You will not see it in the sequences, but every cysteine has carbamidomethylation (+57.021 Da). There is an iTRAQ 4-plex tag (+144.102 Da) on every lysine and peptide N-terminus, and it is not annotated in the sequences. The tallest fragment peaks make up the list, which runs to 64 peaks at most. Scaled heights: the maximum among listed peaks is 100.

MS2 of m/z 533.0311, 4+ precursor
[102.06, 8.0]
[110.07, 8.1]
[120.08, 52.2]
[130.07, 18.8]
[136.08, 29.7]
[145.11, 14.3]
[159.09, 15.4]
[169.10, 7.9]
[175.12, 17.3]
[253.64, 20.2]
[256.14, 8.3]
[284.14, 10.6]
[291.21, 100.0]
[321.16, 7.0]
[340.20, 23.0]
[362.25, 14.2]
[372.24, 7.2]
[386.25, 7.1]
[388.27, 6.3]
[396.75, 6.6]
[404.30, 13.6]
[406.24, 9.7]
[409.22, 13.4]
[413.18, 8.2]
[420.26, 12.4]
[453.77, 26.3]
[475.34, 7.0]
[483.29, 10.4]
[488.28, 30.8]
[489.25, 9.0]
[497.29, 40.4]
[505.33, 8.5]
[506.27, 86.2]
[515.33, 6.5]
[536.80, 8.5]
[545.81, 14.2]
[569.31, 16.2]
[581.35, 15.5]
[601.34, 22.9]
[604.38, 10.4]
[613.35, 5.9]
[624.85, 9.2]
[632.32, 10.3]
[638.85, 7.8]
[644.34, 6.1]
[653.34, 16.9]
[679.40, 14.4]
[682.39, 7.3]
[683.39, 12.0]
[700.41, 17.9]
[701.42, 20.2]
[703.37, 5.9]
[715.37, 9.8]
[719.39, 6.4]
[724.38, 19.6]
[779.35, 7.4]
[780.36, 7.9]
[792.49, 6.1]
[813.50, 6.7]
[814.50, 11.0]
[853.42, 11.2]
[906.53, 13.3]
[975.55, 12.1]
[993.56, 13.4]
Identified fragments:
* 175.12 = y1 +R
* 409.22 = y3 +AY
* 506.27 = y4 +P
* 253.64 = y4++
* 653.34 = y5 +F
* 724.38 = y6 +A
* 853.42 = y7 +E
* 679.40 = b3 +KFD
* 340.20 = b3++
* 792.49 = b4 +L
* 396.75 = b4++
* 906.53 = b5 +N
* 453.77 = b5++
* 993.56 = b6 +S
* 497.29 = b6++
* 545.81 = b7++ +P
* 638.85 = b8++ +W
* 703.37 = b9++ +E
* 321.16 = y2-NH3
* 489.25 = y4-NH3
* 975.55 = b6-H2O
* 488.28 = b6-H2O++
* 536.80 = b7-H2O++
* 169.10 = PA internal
* 256.14 = PW-CO internal
* 284.14 = PW internal
* 413.18 = PWE internal
* 102.06 = immonium E
* 120.08 = immonium F
* 136.08 = immonium Y
* 159.09 = immonium W
* 145.11 = cleaved tag
Proposed peptides: {"KFDLNSPWEAFPAYR": 0.99}
Modified residues: only the fixed ones
Elemental formula: C96[13C]6H145N23[15N]2O25
Calculated monoisotopic mass: 2128.0985 Da
Precursor error: -1.5 ppm
Matched intensity: 57%
Backbone bonds with an ion: 11 of 14
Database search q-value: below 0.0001
From protein: NADH dehydrogenase [ubiquinone] iron-sulfur protein 3, mitochondrial (Ndufs3, Q9DCT2)
Organism: Mus musculus
Observed mass: 2128.095 Da
Residues the ladder does not order: K1-D3, A13-Y14

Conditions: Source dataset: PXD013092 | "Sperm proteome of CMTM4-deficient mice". Sampled organism(s): Mus musculus. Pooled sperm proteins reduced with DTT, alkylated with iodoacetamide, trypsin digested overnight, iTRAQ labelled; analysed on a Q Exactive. Cleaved with trypsin. Spectra from Q Exactive.